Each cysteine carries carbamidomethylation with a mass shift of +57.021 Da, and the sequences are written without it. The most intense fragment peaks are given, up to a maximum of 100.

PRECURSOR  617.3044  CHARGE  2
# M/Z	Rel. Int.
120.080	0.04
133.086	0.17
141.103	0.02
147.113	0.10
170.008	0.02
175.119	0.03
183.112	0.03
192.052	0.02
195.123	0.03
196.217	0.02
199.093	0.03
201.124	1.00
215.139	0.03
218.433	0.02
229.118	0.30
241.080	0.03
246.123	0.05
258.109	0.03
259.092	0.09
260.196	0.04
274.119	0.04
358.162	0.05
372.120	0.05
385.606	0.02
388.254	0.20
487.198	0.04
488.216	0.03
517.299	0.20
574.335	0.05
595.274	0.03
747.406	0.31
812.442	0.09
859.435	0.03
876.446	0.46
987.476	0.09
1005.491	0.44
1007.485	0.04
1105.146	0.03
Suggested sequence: DLEEMVEGALK (confidence 0.99)
Formula: C52H88N12O20S | Explained intensity: 79% | Cleavages seen: 7 of 10 | Order taken from the database: D1-L2, M5-V6, G8-A9
Assignments:
mz,ion
147.113,y1
201.124,a2
229.118,b2
241.080,internal EE-H2O
258.109,internal EGA
259.092,internal EE
260.196,y2
358.162,b3
388.254,y4
487.198,b4
517.299,y5
747.406,y7
876.446,y8
987.476,y9-H2O
1005.491,y9

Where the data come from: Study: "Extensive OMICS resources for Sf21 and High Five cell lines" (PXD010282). Organisms in this study: Spodoptera frugiperda and Trichoplusia ni. The digesting enzyme was trypsin. These are deconvoluted peaks, so an ion of higher charge, the precursor included, can appear at its 1+ m/z.